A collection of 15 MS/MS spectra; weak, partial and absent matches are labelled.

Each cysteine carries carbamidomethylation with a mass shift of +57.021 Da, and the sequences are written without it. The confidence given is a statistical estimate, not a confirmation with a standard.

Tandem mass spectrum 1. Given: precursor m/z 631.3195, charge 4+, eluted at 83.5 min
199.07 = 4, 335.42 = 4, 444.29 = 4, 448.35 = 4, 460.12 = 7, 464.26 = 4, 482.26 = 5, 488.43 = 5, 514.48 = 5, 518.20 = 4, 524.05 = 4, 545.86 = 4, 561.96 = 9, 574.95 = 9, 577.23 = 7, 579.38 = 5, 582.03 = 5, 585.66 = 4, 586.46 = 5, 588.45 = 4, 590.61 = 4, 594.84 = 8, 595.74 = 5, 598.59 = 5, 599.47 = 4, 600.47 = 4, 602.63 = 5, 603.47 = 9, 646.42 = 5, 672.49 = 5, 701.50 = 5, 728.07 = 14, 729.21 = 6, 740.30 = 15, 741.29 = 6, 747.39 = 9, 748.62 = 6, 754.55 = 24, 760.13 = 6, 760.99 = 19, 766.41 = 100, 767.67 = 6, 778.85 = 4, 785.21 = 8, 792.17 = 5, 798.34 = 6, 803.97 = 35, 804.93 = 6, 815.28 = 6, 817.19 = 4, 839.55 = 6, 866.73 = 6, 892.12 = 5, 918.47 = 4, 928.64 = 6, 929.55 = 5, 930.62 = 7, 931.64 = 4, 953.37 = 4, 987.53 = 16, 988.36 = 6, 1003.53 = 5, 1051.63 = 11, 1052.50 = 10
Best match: ILGHKLEYNYNSHNVYIMADK 0.99
Explained peaks:
766.41	y19(3+)
803.97	y20(3+)
754.55	b19(3+)
987.53	y16(2+)
740.30	y6
728.07	y12(2+)
1051.63	y17(2+)
561.96	b14(3+)
747.39	y18(3+)
785.21	y13(2+) or b13(2+)
577.23	y5
741.29	y6 13C
646.42	y11(2+)
953.37	y8
464.26	y4
199.07	a2

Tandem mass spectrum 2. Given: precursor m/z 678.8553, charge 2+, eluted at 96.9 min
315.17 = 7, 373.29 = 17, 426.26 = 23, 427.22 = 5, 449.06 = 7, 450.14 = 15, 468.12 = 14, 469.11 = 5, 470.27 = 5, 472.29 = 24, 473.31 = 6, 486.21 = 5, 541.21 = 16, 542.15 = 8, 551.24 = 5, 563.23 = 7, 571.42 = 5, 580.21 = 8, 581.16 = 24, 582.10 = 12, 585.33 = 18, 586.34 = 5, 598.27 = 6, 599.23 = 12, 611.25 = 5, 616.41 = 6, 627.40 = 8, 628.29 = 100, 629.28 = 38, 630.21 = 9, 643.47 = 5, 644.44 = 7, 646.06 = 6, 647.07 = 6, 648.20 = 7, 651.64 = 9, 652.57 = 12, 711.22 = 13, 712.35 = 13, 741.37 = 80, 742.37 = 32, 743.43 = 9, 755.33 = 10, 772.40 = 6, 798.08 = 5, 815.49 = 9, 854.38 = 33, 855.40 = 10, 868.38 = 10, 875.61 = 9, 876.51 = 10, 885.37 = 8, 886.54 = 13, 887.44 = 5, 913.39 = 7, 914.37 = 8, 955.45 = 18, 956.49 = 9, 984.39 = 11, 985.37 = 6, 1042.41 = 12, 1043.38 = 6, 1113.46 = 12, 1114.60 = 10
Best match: QDASTLISDLQR(+10.01) 0.99
Explained peaks:
628.29	y5
741.37	y6
629.28	y5 13C
854.38	y7
742.37	y6 13C
426.26	y3
955.45	y8
541.21	y4
712.35	b7-17
711.22	b7-18
1042.41	y9
1113.46	y10
599.23	b6-17
1114.60	y10 13C
855.40	y7 13C
956.49	y8 13C
914.37	b9-17
542.15	y4 13C
913.39	b9-18
315.17	b3
1043.38	y9 13C
598.27	b6-18
486.21	b5-17
611.25	y5-17
427.22	y3 13C

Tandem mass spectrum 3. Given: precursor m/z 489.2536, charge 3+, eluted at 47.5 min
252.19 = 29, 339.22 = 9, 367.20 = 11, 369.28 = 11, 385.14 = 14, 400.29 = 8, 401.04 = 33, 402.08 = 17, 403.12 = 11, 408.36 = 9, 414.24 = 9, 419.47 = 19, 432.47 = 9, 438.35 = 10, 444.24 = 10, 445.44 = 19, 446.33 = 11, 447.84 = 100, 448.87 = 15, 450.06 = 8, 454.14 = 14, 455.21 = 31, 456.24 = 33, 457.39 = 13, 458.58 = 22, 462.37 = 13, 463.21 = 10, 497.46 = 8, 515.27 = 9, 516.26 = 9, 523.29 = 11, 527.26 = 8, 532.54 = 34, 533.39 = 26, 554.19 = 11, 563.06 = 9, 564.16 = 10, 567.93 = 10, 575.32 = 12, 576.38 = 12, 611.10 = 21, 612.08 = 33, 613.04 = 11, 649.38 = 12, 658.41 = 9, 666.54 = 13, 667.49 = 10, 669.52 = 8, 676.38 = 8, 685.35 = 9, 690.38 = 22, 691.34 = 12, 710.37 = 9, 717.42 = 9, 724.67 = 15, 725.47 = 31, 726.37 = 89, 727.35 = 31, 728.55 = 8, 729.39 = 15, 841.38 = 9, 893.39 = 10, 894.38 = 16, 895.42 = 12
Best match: QDSAAVGFDYK(+4.03)EK(+4.03) 0.99
Explained peaks:
447.84	y7(2+)
532.54	y9(2+)
612.08	y11(2+)
455.21	b5-18
690.38	y5
419.47	y6(2+)
894.38	y7
575.32	y4
691.34	y5 13C
658.41	b12(2+)
497.46	y8(2+)
669.52	y12(2+)

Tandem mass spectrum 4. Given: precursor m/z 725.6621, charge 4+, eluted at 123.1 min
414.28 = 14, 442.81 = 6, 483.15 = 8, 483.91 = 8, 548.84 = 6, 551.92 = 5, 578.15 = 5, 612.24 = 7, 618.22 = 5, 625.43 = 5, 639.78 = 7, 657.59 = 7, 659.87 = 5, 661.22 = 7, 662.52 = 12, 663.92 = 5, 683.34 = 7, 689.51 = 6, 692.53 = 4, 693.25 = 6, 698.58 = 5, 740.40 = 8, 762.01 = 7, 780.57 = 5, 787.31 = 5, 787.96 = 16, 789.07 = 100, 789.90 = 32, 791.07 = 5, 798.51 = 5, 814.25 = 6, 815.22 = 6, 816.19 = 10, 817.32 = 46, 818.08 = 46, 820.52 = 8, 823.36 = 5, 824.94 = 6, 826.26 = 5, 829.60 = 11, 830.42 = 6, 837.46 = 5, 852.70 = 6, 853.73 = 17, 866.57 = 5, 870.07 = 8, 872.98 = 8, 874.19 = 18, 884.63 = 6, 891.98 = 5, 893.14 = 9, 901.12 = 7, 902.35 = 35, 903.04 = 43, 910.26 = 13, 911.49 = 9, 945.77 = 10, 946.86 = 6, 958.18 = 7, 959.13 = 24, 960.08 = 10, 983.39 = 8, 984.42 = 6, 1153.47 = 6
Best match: TQIAPGSQTVLGIGPGPADLIDK(+8.01)VTGHLK(+8.01) 0.90
Explained peaks:
789.07	y15(2+)
817.32	y16(2+)
902.35	y18(2+)
959.13	y19(2+)
874.19	y17(2+)
787.96	b17(2+)
414.28	b4
662.52	y6 or b14(2+)
829.60	y25(3+)
983.39	b10
740.40	y14(2+)
984.42	b10 13C
884.63	b9
798.51	y7
866.57	b9-18

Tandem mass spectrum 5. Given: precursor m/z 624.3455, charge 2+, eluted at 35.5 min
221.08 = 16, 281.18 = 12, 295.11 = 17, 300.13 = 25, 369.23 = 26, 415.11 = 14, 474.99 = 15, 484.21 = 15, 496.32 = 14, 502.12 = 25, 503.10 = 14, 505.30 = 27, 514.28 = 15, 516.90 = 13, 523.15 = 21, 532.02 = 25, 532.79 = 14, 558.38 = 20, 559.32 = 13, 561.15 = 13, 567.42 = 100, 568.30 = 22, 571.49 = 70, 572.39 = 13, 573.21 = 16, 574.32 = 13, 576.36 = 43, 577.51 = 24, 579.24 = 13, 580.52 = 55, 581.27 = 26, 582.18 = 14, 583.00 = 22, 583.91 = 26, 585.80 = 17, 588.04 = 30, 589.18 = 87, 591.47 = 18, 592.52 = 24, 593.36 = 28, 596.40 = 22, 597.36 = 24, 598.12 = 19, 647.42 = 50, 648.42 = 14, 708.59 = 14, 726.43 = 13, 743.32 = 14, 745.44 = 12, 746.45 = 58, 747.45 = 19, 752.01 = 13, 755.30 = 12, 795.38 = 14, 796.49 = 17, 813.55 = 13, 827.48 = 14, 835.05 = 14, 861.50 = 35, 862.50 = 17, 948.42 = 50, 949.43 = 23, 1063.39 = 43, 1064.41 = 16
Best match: SPDSDVAATLK(+8.01)K(+8.01) 0.99
Explained peaks:
746.45	y7
948.42	y9
647.42	y6
576.36	y5
1063.39	y10
861.50	y8
505.30	y4
502.12	b5
300.13	b3
949.43	y9 13C
558.38	y5-18
747.45	y7 13C
862.50	y8 13C
573.21	a6
1064.41	y10 13C
484.21	b5-18
474.99	y9(2+)
743.32	b8
648.42	y6 13C

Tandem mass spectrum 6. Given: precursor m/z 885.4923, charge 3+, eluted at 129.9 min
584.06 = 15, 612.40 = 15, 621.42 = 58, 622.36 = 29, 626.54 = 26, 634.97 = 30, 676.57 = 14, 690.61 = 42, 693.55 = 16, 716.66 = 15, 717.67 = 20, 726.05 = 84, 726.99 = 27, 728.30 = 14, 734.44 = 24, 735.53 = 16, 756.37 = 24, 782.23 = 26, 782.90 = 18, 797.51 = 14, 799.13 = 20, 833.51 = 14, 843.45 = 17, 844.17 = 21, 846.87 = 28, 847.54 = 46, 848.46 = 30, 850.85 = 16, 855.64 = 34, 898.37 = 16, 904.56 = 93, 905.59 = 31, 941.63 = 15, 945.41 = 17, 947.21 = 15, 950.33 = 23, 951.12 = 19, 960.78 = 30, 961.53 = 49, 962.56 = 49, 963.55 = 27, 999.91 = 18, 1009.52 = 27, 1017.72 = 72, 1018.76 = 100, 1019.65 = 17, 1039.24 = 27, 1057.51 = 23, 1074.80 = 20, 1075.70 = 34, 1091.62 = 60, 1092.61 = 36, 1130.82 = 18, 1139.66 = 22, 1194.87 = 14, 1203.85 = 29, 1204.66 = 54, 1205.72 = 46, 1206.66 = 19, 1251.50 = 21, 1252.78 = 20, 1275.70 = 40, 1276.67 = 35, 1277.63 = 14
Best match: TFEQLHSTIGHQALEDILPFLLK(+4.03) 0.99
Explained peaks:
1018.76	y18(2+)
904.56	b16(2+)
726.05	b13(2+)
1017.72	b18(2+)
1091.62	y9
621.42	y5
1204.66	y10
962.56	y8
1205.72	y10 13C
847.54	y7
690.61	b12(2+)
1275.70	y11
1092.61	y9 13C
1276.67	y11 13C
960.78	b17(2+)
848.46	y7 13C
1203.85	y21(2+)
622.36	y5 13C
846.87	b15(2+)
963.55	y8 13C
626.54	b11(2+)
734.44	y6
756.37	b6
950.33	y17(2+)
1057.51	b9
1251.50	b11
1252.78	b22(2+)
843.45	b7
728.30	a6

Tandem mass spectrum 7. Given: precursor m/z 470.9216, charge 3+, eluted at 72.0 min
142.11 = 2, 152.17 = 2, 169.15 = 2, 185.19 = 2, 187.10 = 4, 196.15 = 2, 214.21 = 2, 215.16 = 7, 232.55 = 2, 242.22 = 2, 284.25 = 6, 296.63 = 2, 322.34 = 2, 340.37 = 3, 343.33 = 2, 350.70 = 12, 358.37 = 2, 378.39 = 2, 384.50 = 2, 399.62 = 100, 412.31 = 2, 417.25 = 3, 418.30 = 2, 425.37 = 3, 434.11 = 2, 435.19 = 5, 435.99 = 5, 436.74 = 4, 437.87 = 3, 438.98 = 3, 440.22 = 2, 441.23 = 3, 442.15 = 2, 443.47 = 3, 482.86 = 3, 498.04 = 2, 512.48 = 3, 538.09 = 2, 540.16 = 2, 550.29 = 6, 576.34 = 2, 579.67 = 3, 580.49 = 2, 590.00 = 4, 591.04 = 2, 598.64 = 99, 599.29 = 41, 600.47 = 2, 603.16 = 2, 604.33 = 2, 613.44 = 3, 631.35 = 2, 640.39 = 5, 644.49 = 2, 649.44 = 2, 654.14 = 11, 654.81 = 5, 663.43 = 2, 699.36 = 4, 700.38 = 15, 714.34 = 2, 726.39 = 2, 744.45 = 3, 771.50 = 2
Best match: TLTAKANPDFFGK with an M+1 precursor 0.30
Explained peaks:
399.62	b8(2+) or y11(3+)
598.64	y11(2+)
700.38	b7
350.70	b7(2+)
215.16	b2
613.44	y5
512.48	y9(2+)

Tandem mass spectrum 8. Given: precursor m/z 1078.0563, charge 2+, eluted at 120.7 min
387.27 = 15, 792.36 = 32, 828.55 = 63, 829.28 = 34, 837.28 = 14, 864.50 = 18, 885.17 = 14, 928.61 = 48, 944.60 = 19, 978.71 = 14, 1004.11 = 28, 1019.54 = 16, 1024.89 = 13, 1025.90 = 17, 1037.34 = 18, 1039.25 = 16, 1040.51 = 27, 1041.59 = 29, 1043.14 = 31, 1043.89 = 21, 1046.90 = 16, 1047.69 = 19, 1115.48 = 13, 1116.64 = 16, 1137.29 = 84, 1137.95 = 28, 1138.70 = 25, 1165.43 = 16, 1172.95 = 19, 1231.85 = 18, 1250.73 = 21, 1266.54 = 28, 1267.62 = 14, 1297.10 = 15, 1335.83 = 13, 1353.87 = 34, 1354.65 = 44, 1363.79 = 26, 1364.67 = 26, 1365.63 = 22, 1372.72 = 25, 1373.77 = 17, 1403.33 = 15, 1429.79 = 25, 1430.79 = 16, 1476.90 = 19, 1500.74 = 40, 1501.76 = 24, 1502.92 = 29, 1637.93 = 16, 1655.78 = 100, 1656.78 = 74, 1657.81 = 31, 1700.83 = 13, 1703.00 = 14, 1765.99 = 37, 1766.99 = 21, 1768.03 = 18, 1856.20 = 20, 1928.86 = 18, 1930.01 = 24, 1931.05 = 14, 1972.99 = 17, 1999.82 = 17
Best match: WLSLPGETRPLILCEYAH 0.99
Explained peaks:
1655.78	y14
1656.78	y14 13C
828.55	y14(2+)
928.61	y16(2+)
1765.99	b15
792.36	y6
1040.51	b9
1363.79	b12
1364.67	b12 13C
1372.72	y11
1930.01	b16 13C
1250.73	b11
1766.99	b15 13C
1856.20	y16
1476.90	b13
1928.86	b16
1999.82	b17
1373.77	y11 13C
387.27	b3
885.17	y15(2+)
1335.83	a12
1115.48	y9

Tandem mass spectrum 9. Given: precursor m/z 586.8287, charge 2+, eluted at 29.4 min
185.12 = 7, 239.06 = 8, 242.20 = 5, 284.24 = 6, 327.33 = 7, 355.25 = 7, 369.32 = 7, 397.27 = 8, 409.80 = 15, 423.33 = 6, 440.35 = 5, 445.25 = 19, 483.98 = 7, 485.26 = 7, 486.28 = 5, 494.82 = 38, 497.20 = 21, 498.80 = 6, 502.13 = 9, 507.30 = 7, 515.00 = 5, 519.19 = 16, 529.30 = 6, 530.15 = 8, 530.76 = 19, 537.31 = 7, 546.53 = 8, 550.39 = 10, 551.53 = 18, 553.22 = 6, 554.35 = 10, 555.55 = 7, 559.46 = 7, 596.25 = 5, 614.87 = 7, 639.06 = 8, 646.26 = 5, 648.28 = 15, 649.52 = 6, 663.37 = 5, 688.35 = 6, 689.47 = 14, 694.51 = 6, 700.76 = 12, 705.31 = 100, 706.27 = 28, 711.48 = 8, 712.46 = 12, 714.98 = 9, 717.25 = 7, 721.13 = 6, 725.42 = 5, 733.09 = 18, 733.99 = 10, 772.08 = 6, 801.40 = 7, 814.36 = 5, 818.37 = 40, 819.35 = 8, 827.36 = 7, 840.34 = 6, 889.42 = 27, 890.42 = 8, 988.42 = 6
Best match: IAVALGENHSR(+6.02) 0.99
Explained peaks:
705.31	y6
818.37	y7
494.82	y9(2+)
706.27	y6 13C
889.42	y8
530.76	y10(2+)
445.25	y8(2+)
519.19	y4
648.28	y5
409.80	y7(2+)
502.13	y4-17
819.35	y7 13C
890.42	y8 13C
355.25	b4
507.30	b6-18
801.40	y7-17
185.12	b2
284.24	b3
688.35	y6-17
988.42	y9

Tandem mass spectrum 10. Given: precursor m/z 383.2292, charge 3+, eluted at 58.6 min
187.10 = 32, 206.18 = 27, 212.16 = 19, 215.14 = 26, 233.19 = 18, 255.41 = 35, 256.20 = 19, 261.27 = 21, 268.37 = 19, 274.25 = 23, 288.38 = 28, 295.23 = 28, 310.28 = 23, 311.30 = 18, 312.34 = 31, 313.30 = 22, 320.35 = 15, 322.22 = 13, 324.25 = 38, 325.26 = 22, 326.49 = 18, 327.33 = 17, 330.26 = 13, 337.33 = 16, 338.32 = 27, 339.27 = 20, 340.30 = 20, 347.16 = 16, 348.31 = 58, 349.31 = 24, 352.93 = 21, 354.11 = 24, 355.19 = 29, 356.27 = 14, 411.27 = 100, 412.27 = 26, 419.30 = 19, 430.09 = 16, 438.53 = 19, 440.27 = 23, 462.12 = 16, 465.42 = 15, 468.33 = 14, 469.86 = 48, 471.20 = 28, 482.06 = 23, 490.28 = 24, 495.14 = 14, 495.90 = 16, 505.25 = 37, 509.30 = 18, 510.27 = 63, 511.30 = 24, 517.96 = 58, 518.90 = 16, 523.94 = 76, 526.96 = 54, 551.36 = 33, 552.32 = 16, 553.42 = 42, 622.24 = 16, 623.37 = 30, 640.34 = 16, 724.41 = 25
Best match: not identified

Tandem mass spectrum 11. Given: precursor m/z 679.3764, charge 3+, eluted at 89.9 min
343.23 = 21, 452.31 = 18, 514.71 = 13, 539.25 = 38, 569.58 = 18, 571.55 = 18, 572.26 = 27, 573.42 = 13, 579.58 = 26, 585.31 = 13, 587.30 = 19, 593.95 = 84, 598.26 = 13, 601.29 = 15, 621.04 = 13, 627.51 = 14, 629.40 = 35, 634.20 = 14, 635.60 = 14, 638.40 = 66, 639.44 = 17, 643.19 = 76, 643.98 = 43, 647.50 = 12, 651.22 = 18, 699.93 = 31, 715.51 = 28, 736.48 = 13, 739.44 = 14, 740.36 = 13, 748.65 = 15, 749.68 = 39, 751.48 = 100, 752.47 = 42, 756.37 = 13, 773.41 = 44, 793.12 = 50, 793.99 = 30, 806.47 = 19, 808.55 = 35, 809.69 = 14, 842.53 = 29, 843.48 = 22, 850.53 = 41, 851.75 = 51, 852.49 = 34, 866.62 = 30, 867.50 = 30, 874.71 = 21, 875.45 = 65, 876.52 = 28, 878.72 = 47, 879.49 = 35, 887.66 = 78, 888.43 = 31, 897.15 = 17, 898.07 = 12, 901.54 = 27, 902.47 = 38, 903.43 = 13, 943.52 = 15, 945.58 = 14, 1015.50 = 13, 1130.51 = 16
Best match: GGPEK(+8.01)HEVTGWVLVSPLSK(+8.01) 0.99
Explained peaks:
751.48	y7
593.95	b11(2+)
643.19	b12(2+)
638.40	y6
793.12	b15(2+)
752.47	y7 13C
850.53	y8
749.68	b14(2+)
539.25	y5
699.93	b13(2+)
842.53	b8
452.31	y4
639.44	y6 13C
943.52	b9
598.26	y11(2+)
647.50	y12(2+)

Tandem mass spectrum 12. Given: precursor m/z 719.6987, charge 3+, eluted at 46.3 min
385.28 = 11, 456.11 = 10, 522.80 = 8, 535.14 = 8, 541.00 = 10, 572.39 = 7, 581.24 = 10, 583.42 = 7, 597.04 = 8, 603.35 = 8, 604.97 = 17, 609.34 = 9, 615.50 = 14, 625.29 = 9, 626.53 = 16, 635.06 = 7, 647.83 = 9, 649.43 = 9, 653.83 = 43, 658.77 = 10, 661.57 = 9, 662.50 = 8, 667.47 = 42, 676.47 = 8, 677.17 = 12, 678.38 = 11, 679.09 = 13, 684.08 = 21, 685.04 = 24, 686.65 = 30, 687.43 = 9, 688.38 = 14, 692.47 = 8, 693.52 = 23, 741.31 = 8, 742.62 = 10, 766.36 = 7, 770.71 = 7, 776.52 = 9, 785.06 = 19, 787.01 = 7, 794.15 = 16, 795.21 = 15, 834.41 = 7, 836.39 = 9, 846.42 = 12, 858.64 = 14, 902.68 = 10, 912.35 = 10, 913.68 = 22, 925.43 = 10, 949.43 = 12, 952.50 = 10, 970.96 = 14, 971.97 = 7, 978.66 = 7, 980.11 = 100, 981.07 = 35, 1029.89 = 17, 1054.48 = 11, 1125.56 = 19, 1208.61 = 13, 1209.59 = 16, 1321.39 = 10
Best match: VVDQEQHLPEK(+8.01)QDTFAEK(+8.01) 0.80
Explained peaks:
980.11	y16(2+)
653.83	y16(3+)
604.97	y10(2+)
1029.89	y17(2+)
794.15	y13(2+)
858.64	y14(2+)
615.50	y15(3+)
1208.61	y10
949.43	b8
846.42	y7
836.39	b7
661.57	y11(2+)
603.35	y5

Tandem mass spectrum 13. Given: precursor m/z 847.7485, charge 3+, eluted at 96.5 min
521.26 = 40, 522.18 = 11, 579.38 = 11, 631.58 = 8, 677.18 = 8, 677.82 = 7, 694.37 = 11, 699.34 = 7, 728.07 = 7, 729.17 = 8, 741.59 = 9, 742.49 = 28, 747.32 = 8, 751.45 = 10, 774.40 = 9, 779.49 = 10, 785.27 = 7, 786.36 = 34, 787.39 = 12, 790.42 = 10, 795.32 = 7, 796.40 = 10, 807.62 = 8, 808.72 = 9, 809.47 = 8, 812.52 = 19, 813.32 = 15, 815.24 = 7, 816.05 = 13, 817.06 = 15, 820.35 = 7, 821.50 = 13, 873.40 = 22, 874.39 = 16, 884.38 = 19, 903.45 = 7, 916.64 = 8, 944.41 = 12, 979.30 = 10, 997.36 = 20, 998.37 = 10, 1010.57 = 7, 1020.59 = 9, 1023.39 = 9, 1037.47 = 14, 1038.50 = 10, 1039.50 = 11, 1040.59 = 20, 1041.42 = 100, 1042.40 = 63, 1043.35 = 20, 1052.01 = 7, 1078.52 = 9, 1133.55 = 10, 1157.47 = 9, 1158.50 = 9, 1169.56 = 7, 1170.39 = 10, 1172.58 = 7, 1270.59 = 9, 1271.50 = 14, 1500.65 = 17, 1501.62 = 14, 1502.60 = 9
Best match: LASGEHIAAFCLTEPASGSDAASIR(+10.01) 0.99
Explained peaks:
1041.42	y11
1042.40	y11 13C
521.26	y11(2+)
786.36	y8
873.40	y9
997.36	b10
1500.65	b14
874.39	y9 13C
1271.50	y13
1501.62	b14 13C
787.39	y8 13C
944.41	y10
579.38	b11(2+)
779.49	b8
790.42	b15-18(2+)
998.37	b10 13C
1157.47	b11
1270.59	b12
1158.50	b11 13C

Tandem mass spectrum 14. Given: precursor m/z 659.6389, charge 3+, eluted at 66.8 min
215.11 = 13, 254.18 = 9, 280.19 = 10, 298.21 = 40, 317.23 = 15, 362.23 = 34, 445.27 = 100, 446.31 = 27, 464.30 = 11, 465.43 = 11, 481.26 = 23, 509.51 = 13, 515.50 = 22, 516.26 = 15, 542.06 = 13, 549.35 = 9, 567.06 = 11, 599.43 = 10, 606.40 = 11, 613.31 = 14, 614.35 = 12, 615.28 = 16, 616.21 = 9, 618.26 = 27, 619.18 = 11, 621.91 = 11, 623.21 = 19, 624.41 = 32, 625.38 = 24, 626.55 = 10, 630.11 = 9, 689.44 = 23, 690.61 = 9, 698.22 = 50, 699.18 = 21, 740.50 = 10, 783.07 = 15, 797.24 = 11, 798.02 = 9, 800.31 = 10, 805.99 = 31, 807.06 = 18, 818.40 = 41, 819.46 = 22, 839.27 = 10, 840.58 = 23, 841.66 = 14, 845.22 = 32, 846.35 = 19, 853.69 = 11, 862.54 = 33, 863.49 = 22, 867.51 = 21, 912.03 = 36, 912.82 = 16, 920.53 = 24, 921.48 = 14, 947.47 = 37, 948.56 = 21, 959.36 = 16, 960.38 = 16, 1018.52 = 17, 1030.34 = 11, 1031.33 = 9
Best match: HCDEVGFNAEEAHNIVK(+8.01) 0.99
Explained peaks:
698.22	b6
818.40	y7
947.47	y8
912.03	b16(2+)
862.54	b15(2+)
845.22	b7
805.99	b14(2+)
618.26	y5
920.53	y16(2+)
689.44	y6
481.26	y4
840.58	y15(2+)
819.46	y7 13C
699.18	b6 13C
948.56	y8 13C
846.35	b7 13C
623.21	b5-18
1018.52	y9
959.36	b8
783.07	y14(2+)
542.06	b4
464.30	y4-17
567.06	y10(2+)
619.18	y5 13C
1030.34	b9
254.18	y2
690.61	y6 13C
1031.33	b9 13C

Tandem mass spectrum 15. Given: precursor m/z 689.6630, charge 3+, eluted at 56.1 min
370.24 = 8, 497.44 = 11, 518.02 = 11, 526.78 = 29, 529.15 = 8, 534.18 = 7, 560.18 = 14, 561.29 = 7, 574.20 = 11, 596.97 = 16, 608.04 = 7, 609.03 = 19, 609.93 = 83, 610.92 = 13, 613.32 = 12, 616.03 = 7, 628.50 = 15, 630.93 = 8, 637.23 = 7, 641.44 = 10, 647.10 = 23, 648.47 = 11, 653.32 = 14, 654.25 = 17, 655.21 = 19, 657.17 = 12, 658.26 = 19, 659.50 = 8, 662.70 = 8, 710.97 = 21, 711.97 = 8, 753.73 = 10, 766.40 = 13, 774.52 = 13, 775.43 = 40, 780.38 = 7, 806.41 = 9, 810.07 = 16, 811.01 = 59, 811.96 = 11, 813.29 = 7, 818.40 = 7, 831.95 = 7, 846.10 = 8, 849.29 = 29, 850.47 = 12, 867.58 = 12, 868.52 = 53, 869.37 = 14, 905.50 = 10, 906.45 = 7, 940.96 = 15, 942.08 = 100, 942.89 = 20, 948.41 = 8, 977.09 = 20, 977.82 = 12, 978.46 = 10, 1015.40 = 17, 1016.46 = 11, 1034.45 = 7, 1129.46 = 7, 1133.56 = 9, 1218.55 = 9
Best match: IAFDAESDPSNAPGSGTEK(+8.01)R(+10.01) 0.99
Explained peaks:
942.08	y18(2+) or b19(2+)
609.93	y12(2+) or b12(2+)
811.01	y16(2+)
868.52	y17(2+)
775.43	y15(2+)
849.29	y8 or b8
647.10	b6
710.97	y14(2+)
658.26	b13(2+) or y13-18(2+)
977.82	y19(2+)
518.02	b5 or y10(2+)
574.20	b11(2+)
1218.55	y12 or b12
1129.46	b11-18
534.18	y4-17
1034.45	y10
608.04	y5

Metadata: Species sampled: Homo sapiens. SILAC-labelled (light/medium/heavy) RPE-1 cells lysed in NP40 buffer; GFP nanotrap immunoisolation; pooled beads eluted in LDS buffer; SDS-PAGE separation; LC-MS/MS on LTQ Orbitrap Velos. Experimental condition: strain: RPE-1; material: cell lysate; extract: GFP nanotrap immunoprecipitation; silac channels: GFP (light), GFP-SNX3 (medium), GFP-SNX12 (heavy). enzyme=trypsin. Spectra were acquired by CID fragmentation; the instrument was LTQ Orbitrap Velos. Low-resolution MS/MS; allow 0.5 m/z on fragment masses.